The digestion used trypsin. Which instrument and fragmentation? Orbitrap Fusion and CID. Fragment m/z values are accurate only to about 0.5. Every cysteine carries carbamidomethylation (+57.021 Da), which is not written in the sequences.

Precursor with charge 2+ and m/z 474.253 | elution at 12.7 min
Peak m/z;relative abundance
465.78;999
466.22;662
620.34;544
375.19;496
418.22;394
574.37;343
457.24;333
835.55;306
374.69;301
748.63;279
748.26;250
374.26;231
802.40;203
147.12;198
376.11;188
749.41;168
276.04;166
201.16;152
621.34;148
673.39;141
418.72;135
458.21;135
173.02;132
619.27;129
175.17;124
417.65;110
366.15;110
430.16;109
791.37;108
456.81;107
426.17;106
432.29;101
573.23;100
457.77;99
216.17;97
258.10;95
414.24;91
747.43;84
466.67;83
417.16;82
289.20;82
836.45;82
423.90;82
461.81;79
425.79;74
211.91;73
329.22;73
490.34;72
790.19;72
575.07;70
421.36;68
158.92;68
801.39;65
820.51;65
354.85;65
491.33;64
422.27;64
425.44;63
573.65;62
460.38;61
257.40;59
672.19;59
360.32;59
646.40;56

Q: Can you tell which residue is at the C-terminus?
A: It is lysine (K).

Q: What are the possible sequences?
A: LSKEDVEK
Chance of being right: 0.99

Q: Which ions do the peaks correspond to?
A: 147.12 y1, 276.04 y2, 375.19 y3, 490.34 y4, 619.27 y5, 747.43 y6, 374.69 y6++, 417.65 y7++, 201.16 b2, 329.22 b3, 573.23 b5, 672.19 b6, 801.39 b7, 258.10 y2-H2O, 173.02 a2, 466.22 precursor-NH3++